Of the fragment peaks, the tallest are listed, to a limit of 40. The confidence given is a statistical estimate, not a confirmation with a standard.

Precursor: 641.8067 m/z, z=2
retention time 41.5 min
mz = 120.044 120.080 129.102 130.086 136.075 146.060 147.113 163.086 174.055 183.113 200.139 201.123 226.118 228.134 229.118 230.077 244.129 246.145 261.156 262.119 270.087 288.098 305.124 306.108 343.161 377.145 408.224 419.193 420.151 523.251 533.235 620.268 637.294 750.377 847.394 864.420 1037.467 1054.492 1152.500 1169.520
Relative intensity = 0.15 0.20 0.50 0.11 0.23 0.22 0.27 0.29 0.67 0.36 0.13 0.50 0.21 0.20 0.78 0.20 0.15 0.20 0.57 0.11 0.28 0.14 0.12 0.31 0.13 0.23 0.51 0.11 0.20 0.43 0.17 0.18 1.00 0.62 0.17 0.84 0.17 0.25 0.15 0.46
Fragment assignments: y1 (147.113) | y2 (261.156) | y3 (408.224) | y4 (523.251) | y5 (637.294) | y6 (750.377) | y7 (864.420) | y8 (1054.492) | y9 (1169.520) | b2 (229.118) | b3 (419.193) | b4 (533.235) | y1-H2O (129.102) | y1-NH3 (130.086) | y2-NH3 (244.129) | y5-NH3 (620.268) | y7-NH3 (847.394) | y8-NH3 (1037.467) | y9-NH3 (1152.500) | a2 (201.123) | internal-NI-CO (200.139) | internal-NI (228.134) | internal-ND (230.077) | internal-FN (262.119) | internal-W(kyn)N (305.124) | internal-DW(kyn) (306.108) | internal-IND (343.161) | internal-NDF (377.145) | internal-DW(kyn)N (420.151) | immonium F (120.080)
Candidates, best first:
1. IDW(kyn)NINDFNK	fairly confident, 90%
Elemental formula: C57H83N15O19
Theoretical neutral mass: 1281.5990 Da
Explained intensity: 78%
Backbone bonds with an ion: 9 of 9
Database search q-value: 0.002
Neutral mass: 1281.599 Da

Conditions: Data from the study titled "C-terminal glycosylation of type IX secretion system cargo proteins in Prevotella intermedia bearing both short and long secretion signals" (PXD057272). The analysed material came from Prevotella intermedia ATCC 25611 = DSM 20706. The sample: strain: ATCC 25611; medium: brain-heart infusion and tryptic soy broth with hemin, vitamin K and cysteine; time: 24 h growth. Digestion protease: trypsin. Recorded on Orbitrap Fusion Lumos.